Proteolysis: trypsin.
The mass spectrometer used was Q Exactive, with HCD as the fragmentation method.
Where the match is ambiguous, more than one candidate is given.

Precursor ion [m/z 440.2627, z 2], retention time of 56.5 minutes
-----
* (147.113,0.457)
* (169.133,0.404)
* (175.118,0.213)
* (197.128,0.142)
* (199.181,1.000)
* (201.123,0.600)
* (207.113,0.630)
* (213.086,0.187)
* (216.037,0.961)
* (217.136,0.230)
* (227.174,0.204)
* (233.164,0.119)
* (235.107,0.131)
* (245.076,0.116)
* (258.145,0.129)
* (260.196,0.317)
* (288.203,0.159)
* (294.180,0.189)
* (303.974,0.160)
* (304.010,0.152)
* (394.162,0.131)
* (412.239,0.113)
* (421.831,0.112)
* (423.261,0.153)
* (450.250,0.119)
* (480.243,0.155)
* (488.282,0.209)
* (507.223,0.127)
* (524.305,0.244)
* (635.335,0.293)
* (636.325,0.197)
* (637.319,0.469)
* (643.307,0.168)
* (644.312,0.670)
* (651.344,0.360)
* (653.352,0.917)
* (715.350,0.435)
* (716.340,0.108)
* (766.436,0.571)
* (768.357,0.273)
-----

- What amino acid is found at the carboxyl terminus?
  Lysine (K)

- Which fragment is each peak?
  147.113 -> y(1), 260.196 -> y(2), 423.261 -> y(3), 524.305 -> y(4), 653.352 -> y(5), 766.436 -> y(6), 227.174 -> b(2), 635.335 -> y(5)-H2O, 636.325 -> y(5)-NH3, 199.181 -> a(2), 394.162 -> internal ETY

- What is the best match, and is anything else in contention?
  LLETYLK
How sure: confident, 99%

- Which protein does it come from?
  Cilia- and flagella-associated protein 36 (CFAP36, Q3ZC62), residues 64 to 70.

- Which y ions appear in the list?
  y1, y2, y3, y4, y5 and y6.